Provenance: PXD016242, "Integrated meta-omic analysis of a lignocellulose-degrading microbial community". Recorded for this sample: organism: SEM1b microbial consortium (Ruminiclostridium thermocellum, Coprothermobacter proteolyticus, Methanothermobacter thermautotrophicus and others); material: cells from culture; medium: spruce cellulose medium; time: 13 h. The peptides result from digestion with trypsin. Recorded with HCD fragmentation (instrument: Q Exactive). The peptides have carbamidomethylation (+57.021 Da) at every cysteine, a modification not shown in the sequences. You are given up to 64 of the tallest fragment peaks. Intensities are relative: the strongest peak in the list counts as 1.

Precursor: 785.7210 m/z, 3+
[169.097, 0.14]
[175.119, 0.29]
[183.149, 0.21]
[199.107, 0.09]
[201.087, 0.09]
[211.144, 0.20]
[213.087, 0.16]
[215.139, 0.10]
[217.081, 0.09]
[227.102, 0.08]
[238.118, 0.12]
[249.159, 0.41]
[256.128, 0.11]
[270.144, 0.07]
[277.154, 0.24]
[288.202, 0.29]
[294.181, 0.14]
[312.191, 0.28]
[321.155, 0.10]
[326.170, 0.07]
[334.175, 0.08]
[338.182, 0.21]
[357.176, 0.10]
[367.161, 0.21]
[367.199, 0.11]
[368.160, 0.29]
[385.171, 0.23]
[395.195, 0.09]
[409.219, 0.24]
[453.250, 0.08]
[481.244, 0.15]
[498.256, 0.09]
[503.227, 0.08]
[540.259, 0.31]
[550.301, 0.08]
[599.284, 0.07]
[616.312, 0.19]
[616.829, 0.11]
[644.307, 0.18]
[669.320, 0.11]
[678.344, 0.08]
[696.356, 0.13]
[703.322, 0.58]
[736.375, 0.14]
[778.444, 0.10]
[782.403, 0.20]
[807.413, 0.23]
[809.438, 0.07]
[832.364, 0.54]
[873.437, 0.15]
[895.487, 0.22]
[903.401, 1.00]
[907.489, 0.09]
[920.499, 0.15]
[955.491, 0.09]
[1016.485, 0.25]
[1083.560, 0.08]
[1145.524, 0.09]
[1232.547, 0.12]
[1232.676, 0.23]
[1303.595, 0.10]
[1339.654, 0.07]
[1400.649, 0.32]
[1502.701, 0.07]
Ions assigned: y1 175.119, y2 338.182, y3 409.219, y4 540.259, y5 703.322, y6 832.364, y7 903.401, y8 1016.485, y9 1145.524, y11 1303.595, y12 1400.649, b2 277.154, b4 481.244, b5 644.307, b8 955.491, b12 1339.654, y2-NH3 321.155, a2 249.159, a4 453.250, a5 616.312, int(PA) 169.097, int(PI-CO) 183.149, int(TP) 199.107, int(AE) 201.087, int(PI) 211.144, int(IT) 215.139, int(SE) 217.081, int(PAS-H2O) 238.118, int(PAS) 256.128, int(TPA) 270.144, int(PIT-H2O) 294.181, int(PIT) 312.191, int(TPAS) 357.176, int(YFG) 368.160, int(PASE) 385.171, int(PASEI) 498.256
Proposed peptide: LYFGYPITPASEIAEYMAYR 0.99
Mods: none | Monoisotopic mass: 2354.1293 Da | Error: +5.0 ppm | Bond coverage: 14 of 19